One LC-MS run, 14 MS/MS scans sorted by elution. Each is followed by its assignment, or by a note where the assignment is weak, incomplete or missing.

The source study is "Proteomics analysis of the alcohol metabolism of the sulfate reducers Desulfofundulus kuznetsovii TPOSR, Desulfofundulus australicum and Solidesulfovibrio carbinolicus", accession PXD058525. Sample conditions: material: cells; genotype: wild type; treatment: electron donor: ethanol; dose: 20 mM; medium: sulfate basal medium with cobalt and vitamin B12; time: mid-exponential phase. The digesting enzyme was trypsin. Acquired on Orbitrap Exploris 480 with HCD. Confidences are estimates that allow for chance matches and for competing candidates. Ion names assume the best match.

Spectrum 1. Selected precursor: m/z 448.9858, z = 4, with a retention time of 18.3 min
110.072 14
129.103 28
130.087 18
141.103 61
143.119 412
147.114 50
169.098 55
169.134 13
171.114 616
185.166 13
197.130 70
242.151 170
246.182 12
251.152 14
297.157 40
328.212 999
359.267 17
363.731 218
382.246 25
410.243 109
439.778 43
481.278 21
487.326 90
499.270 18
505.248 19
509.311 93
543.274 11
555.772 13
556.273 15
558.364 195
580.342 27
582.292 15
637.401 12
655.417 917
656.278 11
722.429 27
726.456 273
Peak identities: {"147.114": "y1 +K", "543.274": "y4 +MQH", "505.248": "y8++", "555.772": "y9++ +T", "251.152": "b2 +IH", "499.270": "b4 +TF", "129.103": "y1-H2O", "130.087": "y1-NH3", "582.292": "y10-H2O++", "110.072": "H immonium", "556.273": "y9++ iso1"}
ID: IHTFLATSELHMQHK
Confidence: 90%
Also possible: none
Probable co-eluting peptide: GLAPAGALVK, 2+, precursor 448.78. Ions: b2 171.114, b3 242.151, y2 246.182, y3 359.267, b5 410.243, y5 487.326, y6 558.364, y7 655.417, y8 726.456

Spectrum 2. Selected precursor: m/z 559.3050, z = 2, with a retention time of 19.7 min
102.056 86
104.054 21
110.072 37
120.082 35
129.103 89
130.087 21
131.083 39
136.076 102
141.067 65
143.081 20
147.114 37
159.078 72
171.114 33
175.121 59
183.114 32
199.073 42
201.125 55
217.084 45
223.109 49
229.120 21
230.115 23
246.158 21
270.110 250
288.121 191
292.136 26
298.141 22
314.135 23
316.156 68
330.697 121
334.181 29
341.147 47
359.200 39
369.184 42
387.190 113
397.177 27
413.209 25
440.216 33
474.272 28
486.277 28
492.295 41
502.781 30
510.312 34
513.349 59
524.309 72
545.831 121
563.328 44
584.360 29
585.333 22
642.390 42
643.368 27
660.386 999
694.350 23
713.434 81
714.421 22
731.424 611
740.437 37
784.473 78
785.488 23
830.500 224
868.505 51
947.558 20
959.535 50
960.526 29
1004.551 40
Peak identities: {"175.121": "y1 +R", "246.158": "y2 +A", "492.295": "y4 +FV", "563.328": "y5 +A", "660.386": "y6 +P", "330.697": "y6++", "731.424": "y7 +A", "830.500": "y8 +V", "959.535": "y9 +E", "159.078": "b2 +AS", "288.121": "b3 +E", "387.190": "b4 +V", "643.368": "y6-NH3", "141.067": "b2-H2O", "270.110": "b3-H2O", "369.184": "b4-H2O", "440.216": "b5-H2O", "131.083": "a2", "171.114": "int. VA", "199.073": "int. SE-H2O", "201.125": "int. EV-CO", "217.084": "int. SE", "229.120": "int. EV", "486.277": "int. PAFVA", "102.056": "E immonium", "120.082": "F immonium"}
ID: ASEVAPAFVAR
Confidence: 99%
Also possible: none

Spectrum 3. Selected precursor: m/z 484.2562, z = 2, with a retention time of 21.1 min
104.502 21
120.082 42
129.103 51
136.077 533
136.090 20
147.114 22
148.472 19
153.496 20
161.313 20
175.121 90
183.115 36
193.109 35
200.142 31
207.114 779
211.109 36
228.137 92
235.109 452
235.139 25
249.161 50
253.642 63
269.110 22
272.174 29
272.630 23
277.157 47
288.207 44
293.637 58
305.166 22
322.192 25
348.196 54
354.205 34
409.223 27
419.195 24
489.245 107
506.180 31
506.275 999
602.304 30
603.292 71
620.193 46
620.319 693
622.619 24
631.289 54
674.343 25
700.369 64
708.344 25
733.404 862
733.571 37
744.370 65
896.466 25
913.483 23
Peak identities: {"175.121": "y1 +R", "322.192": "y2 +F", "409.223": "y3 +S", "506.275": "y4 +P", "253.642": "y4++", "620.319": "y5 +N", "733.404": "y6 +L", "896.466": "y7 +Y", "235.109": "b2 +AY", "348.196": "b3 +L", "305.166": "y2-NH3", "489.245": "y4-NH3", "602.304": "y5-H2O", "603.292": "y5-NH3", "207.114": "a2", "200.142": "int. LN-CO", "228.137": "int. LN", "249.161": "int. YL-CO", "277.157": "int. YL", "120.082": "F immonium", "136.077": "Y immonium"}
ID: AYLNPSFR
Confidence: 99%
Also possible: none

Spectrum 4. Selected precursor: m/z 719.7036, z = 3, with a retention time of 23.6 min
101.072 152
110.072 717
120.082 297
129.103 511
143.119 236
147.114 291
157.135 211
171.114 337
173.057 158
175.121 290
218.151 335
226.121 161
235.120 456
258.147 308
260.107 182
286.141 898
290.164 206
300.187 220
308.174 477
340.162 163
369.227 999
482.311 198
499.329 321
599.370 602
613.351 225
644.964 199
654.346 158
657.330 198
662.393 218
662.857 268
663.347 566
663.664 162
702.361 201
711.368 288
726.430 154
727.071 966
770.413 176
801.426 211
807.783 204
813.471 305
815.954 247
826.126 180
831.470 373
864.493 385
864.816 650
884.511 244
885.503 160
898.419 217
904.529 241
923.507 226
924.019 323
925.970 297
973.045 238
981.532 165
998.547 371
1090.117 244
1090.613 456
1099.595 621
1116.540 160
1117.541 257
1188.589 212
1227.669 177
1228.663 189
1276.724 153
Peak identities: {"175.121": "y1 +R", "599.370": "y6", "300.187": "y6++", "801.426": "y8 +SD", "1116.540": "y11 +GEE", "171.114": "b2 +AV", "308.174": "b3 +H", "290.164": "b3-H2O", "143.119": "a2", "110.072": "H immonium", "120.082": "F immonium"}
ID: AVHPFTVFAAGEESDPAKAGR
Confidence: 90%
Also possible: none
Probable co-eluting peptide: NPQTNASIMLPPR, 2+, precursor 719.88. Ions: b3 340.162, y3 369.227, y4 482.311, y5 613.351, y7 813.471, y8 884.511, y9 998.547, y10 1099.595, y11 1227.669

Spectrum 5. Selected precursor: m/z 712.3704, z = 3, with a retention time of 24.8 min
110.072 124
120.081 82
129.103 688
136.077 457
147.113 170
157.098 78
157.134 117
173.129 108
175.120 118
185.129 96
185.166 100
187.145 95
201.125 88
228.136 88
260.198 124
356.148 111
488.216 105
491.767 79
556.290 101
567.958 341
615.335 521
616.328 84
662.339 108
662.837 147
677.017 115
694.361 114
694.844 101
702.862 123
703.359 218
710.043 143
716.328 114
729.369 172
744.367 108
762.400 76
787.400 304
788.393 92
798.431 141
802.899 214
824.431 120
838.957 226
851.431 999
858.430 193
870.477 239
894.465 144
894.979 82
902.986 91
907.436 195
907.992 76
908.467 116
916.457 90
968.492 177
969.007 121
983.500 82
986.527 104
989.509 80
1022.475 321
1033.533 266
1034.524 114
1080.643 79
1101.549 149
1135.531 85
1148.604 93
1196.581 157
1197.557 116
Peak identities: {"147.113": "y1 +K", "260.198": "y2 +I", "615.335": "y5 +PEE", "744.367": "y6 +E", "907.436": "y7 +Y", "1022.475": "y8 +D", "1135.531": "y9 +L", "798.431": "b8", "129.103": "y1-H2O", "983.500": "b10-NH3", "491.767": "b10-H2O++", "136.077": "Y immonium"}
ID: LGKIEEGATTLDYEPEEIK
Confidence: 90%
Also possible: none

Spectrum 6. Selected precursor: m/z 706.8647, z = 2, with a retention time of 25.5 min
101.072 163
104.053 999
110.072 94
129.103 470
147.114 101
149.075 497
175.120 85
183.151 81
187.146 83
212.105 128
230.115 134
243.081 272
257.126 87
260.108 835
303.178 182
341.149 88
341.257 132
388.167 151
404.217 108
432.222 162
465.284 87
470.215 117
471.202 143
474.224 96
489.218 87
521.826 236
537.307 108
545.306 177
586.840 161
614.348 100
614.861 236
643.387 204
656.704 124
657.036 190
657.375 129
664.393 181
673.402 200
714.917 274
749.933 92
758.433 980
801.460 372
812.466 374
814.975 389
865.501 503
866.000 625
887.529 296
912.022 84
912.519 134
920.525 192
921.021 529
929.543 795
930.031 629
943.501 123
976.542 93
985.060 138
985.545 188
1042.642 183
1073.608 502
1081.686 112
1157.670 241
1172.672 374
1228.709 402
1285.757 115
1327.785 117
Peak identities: {"175.120": "y1 +R", "812.466": "y7", "943.501": "y8 +M", "470.215": "b4", "471.202": "b8++", "341.149": "b6-NH3++", "101.072": "Q immonium", "104.053": "M immonium", "110.072": "H immonium"}
ID: NAFHMPQDAILR
Confidence: 90%
Also possible: none
Probable co-eluting peptide: MQQTISTVADIKQKIEAGR, 3+, precursor 706.39. Ions: b2 260.108, y3 303.178, b3 388.167, y4 432.222, b4 489.218, y5 545.306, y6 673.402, y7 801.460, y9 1042.642, y10 1157.670, y11 1228.709

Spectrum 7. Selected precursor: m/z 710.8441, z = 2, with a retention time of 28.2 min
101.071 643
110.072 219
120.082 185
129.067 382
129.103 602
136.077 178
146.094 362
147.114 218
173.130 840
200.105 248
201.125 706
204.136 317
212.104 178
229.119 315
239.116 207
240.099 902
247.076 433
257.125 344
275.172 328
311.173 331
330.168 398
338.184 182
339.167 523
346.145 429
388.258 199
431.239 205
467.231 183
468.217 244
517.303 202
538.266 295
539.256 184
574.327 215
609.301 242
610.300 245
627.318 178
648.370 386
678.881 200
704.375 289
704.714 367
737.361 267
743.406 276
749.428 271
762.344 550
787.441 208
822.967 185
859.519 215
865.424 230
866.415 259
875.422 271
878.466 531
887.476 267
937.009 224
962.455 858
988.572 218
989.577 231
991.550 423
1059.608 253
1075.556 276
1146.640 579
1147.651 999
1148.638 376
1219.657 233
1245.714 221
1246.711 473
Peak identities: {"431.239": "y5", "762.344": "y8 +SED", "962.455": "y10 +SI", "1075.556": "y11 +I", "247.076": "b2 +MD", "346.145": "b3 +V", "875.422": "b8"}
ID: MDVISISEDAAGGR
Confidence: 90%
Also possible: none
Probable co-eluting peptide: QQVEAAQQVSAETLKELAGK, 3+, precursor 710.05. Ions: y1 147.114, y2 204.136, b2 257.125, y3 275.172, y4 388.258, y5 517.303, y9 988.572, y10 1059.608, y11 1146.640, y12 1245.714

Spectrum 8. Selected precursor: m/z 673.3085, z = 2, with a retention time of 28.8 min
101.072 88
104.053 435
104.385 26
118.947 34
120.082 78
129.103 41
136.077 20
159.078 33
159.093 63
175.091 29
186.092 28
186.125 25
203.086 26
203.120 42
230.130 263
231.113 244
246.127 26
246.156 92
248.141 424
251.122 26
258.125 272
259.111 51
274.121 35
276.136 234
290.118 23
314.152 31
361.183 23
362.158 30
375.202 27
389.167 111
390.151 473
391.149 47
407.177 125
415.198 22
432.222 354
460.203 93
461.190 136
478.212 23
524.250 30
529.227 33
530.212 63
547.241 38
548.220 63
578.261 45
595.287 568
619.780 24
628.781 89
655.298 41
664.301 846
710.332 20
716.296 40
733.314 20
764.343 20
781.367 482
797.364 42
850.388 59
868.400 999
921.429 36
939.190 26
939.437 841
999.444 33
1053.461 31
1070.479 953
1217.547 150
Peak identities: {"246.156": "y2 +RA", "375.202": "y3 +E", "432.222": "y4 +G", "595.287": "y5 +Y", "781.367": "y6 +W", "868.400": "y7 +S", "939.437": "y8 +A", "1070.479": "y9 +M", "1217.547": "y10 +F", "276.136": "b2 +QF", "407.177": "b3 +M", "478.212": "b4 +A", "628.781": "b10++", "415.198": "y4-NH3", "578.261": "y5-NH3", "764.343": "y6-NH3", "850.388": "y7-H2O", "921.429": "y8-H2O", "1053.461": "y9-NH3", "258.125": "b2-H2O", "259.111": "b2-NH3", "389.167": "b3-H2O", "390.151": "b3-NH3", "460.203": "b4-H2O", "461.190": "b4-NH3", "547.241": "b5-H2O", "548.220": "b5-NH3", "733.314": "b6-H2O", "619.780": "b10-H2O++", "101.072": "a1", "248.141": "a2", "664.301": "p-H2O++", "159.078": "int. AS", "175.091": "int. MA-CO", "203.086": "int. MA", "246.127": "int. SW-CO", "274.121": "int. SW", "290.118": "int. MAS", "104.053": "M immonium", "120.082": "F immonium", "136.077": "Y immonium", "159.093": "W immonium"}
ID: QFMASWYGERA
Confidence: 99%
Also possible: none

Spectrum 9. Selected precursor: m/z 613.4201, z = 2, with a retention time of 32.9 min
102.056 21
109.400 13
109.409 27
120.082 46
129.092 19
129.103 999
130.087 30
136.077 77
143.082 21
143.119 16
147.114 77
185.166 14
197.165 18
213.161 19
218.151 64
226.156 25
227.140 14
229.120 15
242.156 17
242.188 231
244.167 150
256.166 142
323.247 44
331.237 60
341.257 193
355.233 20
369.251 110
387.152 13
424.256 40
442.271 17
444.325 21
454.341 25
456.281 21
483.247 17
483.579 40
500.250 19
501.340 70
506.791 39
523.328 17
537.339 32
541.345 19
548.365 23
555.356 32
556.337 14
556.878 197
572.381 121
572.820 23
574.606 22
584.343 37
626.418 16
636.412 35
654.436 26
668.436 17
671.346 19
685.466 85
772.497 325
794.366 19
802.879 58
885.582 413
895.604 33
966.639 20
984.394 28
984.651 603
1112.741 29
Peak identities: {"147.114": "y1 +K", "218.151": "y2 +A", "331.237": "y3 +L", "444.325": "y4 +L", "501.340": "y5 +G", "572.381": "y6 +A", "685.466": "y7 +I", "772.497": "y8 +S", "885.582": "y9 +L", "984.651": "y10 +V", "1112.741": "y11 +K", "556.878": "y11++", "242.188": "b2 +IK", "341.257": "b3 +V", "454.341": "b4 +L", "895.604": "b9", "129.103": "y1-H2O", "130.087": "y1-NH3", "555.356": "y6-NH3", "668.436": "y7-NH3", "966.639": "y10-H2O", "548.365": "y11-NH3++", "323.247": "b3-H2O", "185.166": "int. VL-CO", "213.161": "int. VL", "355.233": "int. IAGL"}
ID: IKVLSIAGLLAK
Confidence: 99%
Also possible: none

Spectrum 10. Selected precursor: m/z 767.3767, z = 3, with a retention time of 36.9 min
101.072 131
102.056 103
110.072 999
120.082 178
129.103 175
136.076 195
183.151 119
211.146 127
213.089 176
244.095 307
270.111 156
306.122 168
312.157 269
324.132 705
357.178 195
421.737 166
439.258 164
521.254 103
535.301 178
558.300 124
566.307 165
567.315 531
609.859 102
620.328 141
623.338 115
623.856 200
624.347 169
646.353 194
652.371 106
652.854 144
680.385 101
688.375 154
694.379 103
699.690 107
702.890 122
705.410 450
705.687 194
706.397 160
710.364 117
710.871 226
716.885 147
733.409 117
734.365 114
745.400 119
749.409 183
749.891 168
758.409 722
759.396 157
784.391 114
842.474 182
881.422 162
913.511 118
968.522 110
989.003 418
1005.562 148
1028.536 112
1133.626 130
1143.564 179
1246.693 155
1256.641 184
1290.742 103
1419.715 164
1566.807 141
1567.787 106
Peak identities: {"535.301": "y5", "705.410": "y7 +GL", "842.474": "y8 +H", "421.737": "y8++", "913.511": "y9 +A", "1028.536": "y10 +D", "1143.564": "y11 +D", "1256.641": "y12 +L", "1419.715": "y13 +Y", "710.364": "y13++", "989.003": "y18++", "324.132": "b3 +DAH", "881.422": "b8", "688.375": "y7-NH3", "306.122": "b3-H2O", "312.157": "int. PDV", "558.300": "int. PDVVF", "110.072": "H immonium", "120.082": "F immonium", "136.076": "Y immonium"}
ID: DAHPDVVFYLDDAHGLGVFGR
Confidence: 90%
Also possible: none

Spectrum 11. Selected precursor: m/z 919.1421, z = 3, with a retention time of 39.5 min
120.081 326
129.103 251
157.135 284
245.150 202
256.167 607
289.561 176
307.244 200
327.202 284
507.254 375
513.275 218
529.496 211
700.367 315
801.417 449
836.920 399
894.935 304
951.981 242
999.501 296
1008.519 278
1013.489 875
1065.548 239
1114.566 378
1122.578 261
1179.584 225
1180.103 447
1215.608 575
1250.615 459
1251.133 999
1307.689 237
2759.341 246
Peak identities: {"700.367": "y6", "801.417": "y7 +T", "1013.489": "y9 +PD", "507.254": "y9++", "894.935": "y15++", "1065.548": "y18++ +DIL", "1179.584": "y20++ +DL", "1250.615": "y22++ +AA", "256.167": "b3 +AAI", "327.202": "b4 +A", "513.275": "b6 +AD", "999.501": "y17-NH3++", "120.081": "F immonium"}
ID: AAIAADLDILRQFQDTPDTPEDLAR
Confidence: 90%
Also possible: none

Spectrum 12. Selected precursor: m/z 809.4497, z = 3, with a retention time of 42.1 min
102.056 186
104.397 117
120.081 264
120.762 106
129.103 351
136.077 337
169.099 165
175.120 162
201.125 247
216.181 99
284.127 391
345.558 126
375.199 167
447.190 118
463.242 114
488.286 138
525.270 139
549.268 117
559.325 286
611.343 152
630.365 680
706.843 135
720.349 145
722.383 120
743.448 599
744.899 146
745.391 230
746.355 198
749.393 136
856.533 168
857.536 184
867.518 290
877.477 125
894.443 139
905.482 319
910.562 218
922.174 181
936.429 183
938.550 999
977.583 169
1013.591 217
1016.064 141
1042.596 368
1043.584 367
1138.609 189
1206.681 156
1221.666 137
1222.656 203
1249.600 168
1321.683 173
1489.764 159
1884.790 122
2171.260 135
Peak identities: {"175.120": "y1 +R", "375.199": "y3 +EA", "488.286": "y4 +I", "559.325": "y5 +A", "630.365": "y6 +A", "743.448": "y7 +L", "856.533": "y8 +I", "1042.596": "y10 +GE", "744.899": "y14++", "867.518": "b8", "938.550": "b9 +A", "1221.666": "b12 +PAD", "611.343": "b12++", "120.081": "b2-NH3++", "284.127": "int. PAD", "447.190": "int. PADY", "102.056": "E immonium", "136.077": "Y immonium", "857.536": "y8 iso1"}
ID: VRQLEALGAPADYGEILAAIEAR
Confidence: 90%
Also possible: none

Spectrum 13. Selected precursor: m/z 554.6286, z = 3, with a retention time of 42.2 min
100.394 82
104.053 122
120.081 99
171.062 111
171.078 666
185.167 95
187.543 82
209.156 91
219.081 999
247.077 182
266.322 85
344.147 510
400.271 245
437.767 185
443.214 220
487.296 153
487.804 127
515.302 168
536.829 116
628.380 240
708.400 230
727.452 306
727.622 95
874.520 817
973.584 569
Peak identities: {"400.271": "y3 +KPR", "515.302": "y4 +D", "628.380": "y5 +L", "727.452": "y6 +V", "874.520": "y7 +F", "437.767": "y7++", "973.584": "y8 +V", "487.296": "y8++", "536.829": "y9++ +V", "708.400": "y12++ +DDL", "247.077": "b2 +DM", "219.081": "a2", "344.147": "int. DDL", "443.214": "int. DDLV", "104.053": "M immonium", "120.081": "F immonium"}
ID: DMDDLVVFVLDKPR
Confidence: 99%
Also possible: none

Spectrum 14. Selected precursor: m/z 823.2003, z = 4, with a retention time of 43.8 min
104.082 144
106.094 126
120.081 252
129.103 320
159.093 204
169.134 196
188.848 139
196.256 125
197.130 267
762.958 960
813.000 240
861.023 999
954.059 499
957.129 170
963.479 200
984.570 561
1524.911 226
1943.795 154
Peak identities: {"1524.911": "y15", "762.958": "y15++", "861.023": "y17++ +PV", "954.059": "y18++ +W", "963.479": "b9", "129.103": "y1-H2O", "169.134": "int. PV-CO", "197.130": "int. PV", "120.081": "F immonium", "159.093": "W immonium"}
ID: SSVEKM(+15.99)TLADGTFWPVPVVLAVTKEEAAGIK
Confidence: 60%
Also possible: anything else (confidence 40%)